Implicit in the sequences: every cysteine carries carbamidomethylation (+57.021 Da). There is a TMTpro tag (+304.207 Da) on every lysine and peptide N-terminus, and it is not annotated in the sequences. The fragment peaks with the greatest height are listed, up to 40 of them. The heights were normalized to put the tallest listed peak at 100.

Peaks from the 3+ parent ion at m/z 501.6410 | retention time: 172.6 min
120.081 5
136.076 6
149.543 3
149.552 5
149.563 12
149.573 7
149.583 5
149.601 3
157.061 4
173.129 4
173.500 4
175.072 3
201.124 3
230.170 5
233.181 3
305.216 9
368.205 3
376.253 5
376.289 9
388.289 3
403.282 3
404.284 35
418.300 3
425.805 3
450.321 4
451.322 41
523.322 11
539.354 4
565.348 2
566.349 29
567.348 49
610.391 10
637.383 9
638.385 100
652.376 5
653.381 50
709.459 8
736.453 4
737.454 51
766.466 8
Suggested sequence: VYAVLSDK (confidence 99%)
Mods: only the fixed ones
Molecular formula: C57[13C]14H117N11[15N]4O19
Calculated monoisotopic mass: 1501.9001 Da
Precursor error: +0.7 ppm
Matched intensity: 79%
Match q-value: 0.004
Taxon: Mus musculus
Explained peaks:
451.322 → y(1)
566.349 → y(2)
653.381 → y(3)
766.466 → y(4)
404.284 → b(1)
567.348 → b(2)
638.385 → b(3)
737.454 → b(4)
376.289 → a(1)
539.354 → a(2)
610.391 → a(3)
709.459 → a(4)
173.129 → int LS-CO
201.124 → int LS
136.076 → Y immonium
305.216 → intact tag

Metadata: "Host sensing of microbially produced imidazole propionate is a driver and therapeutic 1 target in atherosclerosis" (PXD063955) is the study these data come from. The sample was taken from Mus musculus. Cleaved with trypsin. Instrument used: Orbitrap Fusion. Fragmentation used: HCD.